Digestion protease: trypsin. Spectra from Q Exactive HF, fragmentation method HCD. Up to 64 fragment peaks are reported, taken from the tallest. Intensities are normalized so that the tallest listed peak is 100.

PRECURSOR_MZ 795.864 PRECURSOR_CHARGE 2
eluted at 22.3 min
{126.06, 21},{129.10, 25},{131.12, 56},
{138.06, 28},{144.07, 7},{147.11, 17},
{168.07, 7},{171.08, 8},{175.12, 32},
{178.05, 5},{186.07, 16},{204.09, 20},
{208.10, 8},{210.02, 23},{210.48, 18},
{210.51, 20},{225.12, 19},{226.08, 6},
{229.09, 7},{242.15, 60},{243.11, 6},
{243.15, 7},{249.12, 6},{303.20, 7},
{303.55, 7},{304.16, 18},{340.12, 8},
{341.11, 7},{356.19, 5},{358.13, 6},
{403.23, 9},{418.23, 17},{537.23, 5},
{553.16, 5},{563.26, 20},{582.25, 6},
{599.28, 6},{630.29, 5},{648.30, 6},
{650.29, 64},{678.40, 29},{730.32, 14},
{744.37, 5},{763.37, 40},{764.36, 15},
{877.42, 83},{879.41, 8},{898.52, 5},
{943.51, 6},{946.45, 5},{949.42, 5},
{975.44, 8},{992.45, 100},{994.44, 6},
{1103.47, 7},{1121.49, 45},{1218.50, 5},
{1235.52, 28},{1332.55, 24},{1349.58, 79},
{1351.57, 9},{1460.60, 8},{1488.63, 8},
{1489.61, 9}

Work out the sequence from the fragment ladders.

Precursor: m/z 795.864; charge: 2+; neutral mass: 1589.713 Da.

Reading from the C-terminal end, the y series starts at water plus a proton (19.018):
y1 175.12: +156.10 = R
y2 304.16: +129.04 = E
y3 403.23: +99.07 = V
y4 563.26: +160.03 = C(+57.02)
y5 650.29: +87.03 = S
y6 763.37: +113.08 = L/I
y7 877.42: +114.05 = N
y8 992.45: +115.03 = a mass that would fit D
y9 1121.49: +129.04 = E
y10 1235.52: +114.03 = N
y11 1349.58: +114.06 = N
MH+ exceeds the last y ion by 241.14, corresponding to a gap consistent with L/I + Q

Here is the b series, read from the N-terminus and starting from a proton (1.007):
b2 242.15: +241.14 = a gap consistent with L/I + Q
b3 356.19: +114.04 = N
b5 599.28: +243.09 = a gap consistent with D + Q, or E + N, or G + W

Partial sequence: [241.14 Da]NNE[115.03 Da]NLSC[+57.0215]VER. Any L could be I.

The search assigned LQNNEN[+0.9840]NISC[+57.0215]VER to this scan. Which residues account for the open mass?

241.14 = LQ (calculated 241.143)
115.03 = N[+0.9840] (calculated 115.027)
The peptide's calculated mass is 1589.710 Da.

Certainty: highly likely, 95%
Fragment annotation:
- y1, 175.12
- b2-NH3, 225.12
- internal-NN, 229.09
- b2, 242.15
- internal-QN, 243.11
- y2, 304.16
- internal-NNE-H2O, 340.12
- b3, 356.19
- internal-NNE, 358.13
- y3, 403.23
- y4, 563.26
- b5-NH3, 582.25
- b5, 599.28
- y5, 650.29
- y12-H2O^2, 730.32
- y6, 763.37
- y7, 877.42
- y8, 992.45
- y9-H2O, 1103.47
- y9, 1121.49
- y10-NH3, 1218.50
- y10, 1235.52
- y11-NH3, 1332.55
- y11, 1349.58
- y12-NH3, 1460.60